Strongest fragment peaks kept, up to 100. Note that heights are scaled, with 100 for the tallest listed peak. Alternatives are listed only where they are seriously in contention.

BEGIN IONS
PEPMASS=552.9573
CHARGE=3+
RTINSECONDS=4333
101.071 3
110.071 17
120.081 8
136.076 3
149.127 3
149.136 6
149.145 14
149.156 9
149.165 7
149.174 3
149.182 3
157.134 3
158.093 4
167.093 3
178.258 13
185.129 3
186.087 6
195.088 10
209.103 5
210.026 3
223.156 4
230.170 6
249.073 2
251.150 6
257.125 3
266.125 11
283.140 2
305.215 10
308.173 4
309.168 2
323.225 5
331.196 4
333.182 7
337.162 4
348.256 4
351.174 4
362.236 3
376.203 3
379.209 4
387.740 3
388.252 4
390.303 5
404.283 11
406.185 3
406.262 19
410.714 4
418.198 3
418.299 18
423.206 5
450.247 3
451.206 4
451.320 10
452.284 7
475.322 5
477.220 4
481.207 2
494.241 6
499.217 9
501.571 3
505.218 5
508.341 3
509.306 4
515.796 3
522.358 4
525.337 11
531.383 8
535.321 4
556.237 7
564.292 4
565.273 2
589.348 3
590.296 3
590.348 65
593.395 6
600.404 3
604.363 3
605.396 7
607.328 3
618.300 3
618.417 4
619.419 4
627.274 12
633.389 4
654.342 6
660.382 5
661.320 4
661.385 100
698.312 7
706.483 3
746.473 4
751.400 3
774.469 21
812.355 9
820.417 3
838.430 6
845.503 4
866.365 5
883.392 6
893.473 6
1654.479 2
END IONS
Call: [TMTpro]-VADALANAAGHLDD (prob. 99%)
Calculated mass: 1655.8440 Da
Precursor mass error: +3.7 ppm
Matched intensity: 46%
Observed mass: 1655.850 Da
Specificity: one end was not made by the enzyme
Ion assignments: 110.071 imm. H | 249.073 y2 | 257.125 internal ANA | 266.125 internal AGH | 305.215 intact tag | 308.173 internal GHL | 337.162 internal AAGH | 379.209 internal AGHL | 404.283 b1 | 475.322 b2 | 481.207 y4-H2O | 499.217 y4 | 556.237 y5 | 590.348 b3 | 627.274 y6 | 633.389 a4 | 661.385 b4 | 698.312 y7 | 746.473 a5 | 774.469 b5 | 812.355 y8 | 845.503 b6 | 866.365 y9-NH3 | 883.392 y9

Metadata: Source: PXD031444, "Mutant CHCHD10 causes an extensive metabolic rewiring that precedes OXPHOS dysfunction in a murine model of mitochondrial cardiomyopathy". Source species: Mus musculus. Sample conditions: material: heart. Proteins were cut into peptides with trypsin. The measurements used Orbitrap Fusion Lumos as the mass spectrometer and HCD for fragmentation.